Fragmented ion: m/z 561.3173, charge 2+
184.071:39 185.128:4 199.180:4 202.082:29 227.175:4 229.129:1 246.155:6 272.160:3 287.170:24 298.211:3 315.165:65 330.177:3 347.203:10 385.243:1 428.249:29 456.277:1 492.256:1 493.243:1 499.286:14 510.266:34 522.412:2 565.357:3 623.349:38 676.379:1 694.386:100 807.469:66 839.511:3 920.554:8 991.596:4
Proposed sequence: (+43.01)-SALLALYTAR (very strong)
Modifications: carbamylation on the N-terminus | Precursor neutral mass: 1120.620 Da
Fragment matches: 694.386 y6, 807.469 y7, 315.165 b3, 184.071 b2-H2O, 623.349 y5, 510.266 y4, 202.082 b2, 428.249 b4, 287.170 a3, 499.286 b5, 347.203 y3, 920.554 y8, 246.155 y2, 991.596 y9, 227.175 LL internal, 199.180 LL-CO internal, 185.128 AL internal, 298.211 ALL internal, 330.177 y3-NH3, 493.243 y4-NH3, 229.129 y2-NH3, 676.379 y6-H2O, 492.256 y4-H2O

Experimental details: The sample comes from Homo sapiens. Proteolytic enzyme: trypsin. The fragments were produced by HCD.